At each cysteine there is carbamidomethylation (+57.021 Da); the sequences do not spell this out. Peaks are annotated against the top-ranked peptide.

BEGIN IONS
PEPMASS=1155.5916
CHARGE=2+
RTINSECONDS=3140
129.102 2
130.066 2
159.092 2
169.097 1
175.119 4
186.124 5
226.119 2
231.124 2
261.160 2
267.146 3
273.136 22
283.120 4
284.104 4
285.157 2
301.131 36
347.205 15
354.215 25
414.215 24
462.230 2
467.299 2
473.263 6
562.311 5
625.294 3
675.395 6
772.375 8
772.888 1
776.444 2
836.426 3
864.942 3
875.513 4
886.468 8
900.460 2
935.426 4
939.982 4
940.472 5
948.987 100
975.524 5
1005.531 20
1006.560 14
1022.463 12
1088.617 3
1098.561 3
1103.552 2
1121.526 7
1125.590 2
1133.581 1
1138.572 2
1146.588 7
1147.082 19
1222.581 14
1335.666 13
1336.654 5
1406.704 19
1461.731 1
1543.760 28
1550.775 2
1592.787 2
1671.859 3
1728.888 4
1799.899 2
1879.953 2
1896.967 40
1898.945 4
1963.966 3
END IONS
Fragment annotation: imm. W at 159.092; internal PA at 169.097; y(1) at 175.119; internal GK at 186.124; internal PAG at 226.119; a(2) at 273.136; b(2)-H2O at 283.120; b(2)-NH3 at 284.104; b(2) at 301.131; y(3) at 347.205; internal PAGK at 354.215; b(3) at 414.215; y(4) at 462.230; internal PAGKHA at 562.311; y(5) at 625.294; y(6) at 772.375; y(14)^2 at 836.426; y(15)^2 at 864.942; b(8)-H2O at 886.468; y(16)^2 at 900.460; y(7) at 935.426; y(17)-H2O^2 at 939.982; y(17)-NH3^2 at 940.472; y(17)^2 at 948.987; b(9) at 975.524; y(18)^2 at 1005.531; y(8) at 1022.463; b(10) at 1088.617; y(19)^2 at 1098.561; y(9) at 1121.526; prec-H2O^2 at 1146.588; prec-NH3^2 at 1147.082; y(10) at 1222.581; y(11) at 1335.666; y(12) at 1406.704; y(13) at 1543.760; y(14) at 1671.859; y(15) at 1728.888; y(16) at 1799.899; y(17)-NH3 at 1879.953; y(17) at 1896.967; b(17) at 1963.966
Candidates, best first:
1. NWIPAGKHALTVSYFYDATR	99%
Modified residues: none; Explained intensity: 88%; Cleavages seen: 18 of 19; Protein match: Homer protein homolog 3 (HOMER3, Q9NSC5); Species: Homo sapiens; Measured neutral mass: 2309.169 Da; Order not fixed by the main ion series: A18-T19

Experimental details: Organism of origin: Homo sapiens. Enzymatic digestion was performed using trypsin. Which fragmentation method? HCD.